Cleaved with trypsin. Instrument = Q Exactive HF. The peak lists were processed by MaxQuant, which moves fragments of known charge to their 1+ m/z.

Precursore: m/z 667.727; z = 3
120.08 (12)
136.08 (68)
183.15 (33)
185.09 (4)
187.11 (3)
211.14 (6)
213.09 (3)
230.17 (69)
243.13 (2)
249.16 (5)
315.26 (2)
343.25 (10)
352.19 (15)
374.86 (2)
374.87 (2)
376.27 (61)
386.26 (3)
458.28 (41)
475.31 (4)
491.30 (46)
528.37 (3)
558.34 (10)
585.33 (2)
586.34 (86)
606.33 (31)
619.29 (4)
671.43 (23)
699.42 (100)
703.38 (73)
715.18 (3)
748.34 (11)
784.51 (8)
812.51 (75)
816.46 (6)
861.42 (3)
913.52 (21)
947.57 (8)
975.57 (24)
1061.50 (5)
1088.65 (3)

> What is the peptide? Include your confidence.
(+229.16)-LDQLIYIPLPDDK(+229.16) (prob. 0.99)

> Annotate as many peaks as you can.
b4	699.42
b3	586.34
b5	812.51
y4	703.38
intact tag	230.17
immonium Y	136.08
y1	376.27
y2	491.30
b2	458.28
int. IP-CO	183.15
y3	606.33
b6	975.57
a4	671.43
y6	913.52
y4++	352.19
a3	558.34
b1	343.25
a5	784.51
a6	947.57
int. IP	211.14
y5	816.46
int. PD-CO	185.09
b7	1088.65
int. PD	213.09
a1	315.26

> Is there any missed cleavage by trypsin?
No missed sites.

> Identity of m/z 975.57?
Ion b6 is the peak at m/z 975.57: the first 6 residues (LDQLIY), charge 1+.

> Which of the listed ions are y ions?
y1, y2, y3, y4, y5 and y6.

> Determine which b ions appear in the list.
b1, b2, b3, b4, b5, b6 and b7.